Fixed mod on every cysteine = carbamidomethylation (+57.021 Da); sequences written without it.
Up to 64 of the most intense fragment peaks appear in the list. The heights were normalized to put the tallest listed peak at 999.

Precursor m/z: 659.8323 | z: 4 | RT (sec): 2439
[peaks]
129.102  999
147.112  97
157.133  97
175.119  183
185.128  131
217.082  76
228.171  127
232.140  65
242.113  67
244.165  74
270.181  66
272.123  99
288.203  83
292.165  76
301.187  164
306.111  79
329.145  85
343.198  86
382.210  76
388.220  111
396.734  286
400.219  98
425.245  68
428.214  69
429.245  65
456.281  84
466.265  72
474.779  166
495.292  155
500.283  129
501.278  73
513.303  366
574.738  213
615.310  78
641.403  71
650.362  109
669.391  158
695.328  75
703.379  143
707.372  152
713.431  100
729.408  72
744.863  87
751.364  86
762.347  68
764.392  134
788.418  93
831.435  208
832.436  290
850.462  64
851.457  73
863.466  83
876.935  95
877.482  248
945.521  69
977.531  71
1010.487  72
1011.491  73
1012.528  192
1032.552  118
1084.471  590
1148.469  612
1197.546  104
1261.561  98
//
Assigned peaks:
y1-H2O	129.102
y10	1148.469
y10-CH4SO	1084.471
b8	877.482
y10^2	574.738
y3	301.187
b6	707.372
y5	500.283
int. VGD	272.123
int. GDVK	400.219
y11	1261.561
y1	147.112
y13^2	744.863
int. DVK	343.198
int. GVGD	329.145
int. DVKL	456.281
y6	615.310
b2	292.165
y12^2	695.328
y2	244.165
y7	762.347
int. LGV	270.181
y4	429.245
Best match: KYKSEALGVGDVKLPCEM[Oxidation]DAQGPK
Confidence: 0.99
Mods: oxidation on M18
Calculated mass: 2635.2986 Da
Matched intensity: 47%
Protein's organism: Homo sapiens
Measured neutral mass: 2635.300 Da
Stretches of unproven order: K1-Y2, K3-A6, L7-G8, V9-D11, P15-E17

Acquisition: Species: Homo sapiens. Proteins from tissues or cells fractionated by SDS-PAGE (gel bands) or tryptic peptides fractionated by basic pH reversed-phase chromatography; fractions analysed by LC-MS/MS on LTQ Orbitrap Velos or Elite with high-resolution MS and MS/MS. Recorded for this sample: clinical group: histologically normal; time: fetal; material: ovary; extract: basic reversed-phase peptide fractionation; method: basic reversed-phase fractionation, LTQ Orbitrap Elite; fraction: 08. Peptides were produced with trypsin as the protease. Fragmentation used: HCD.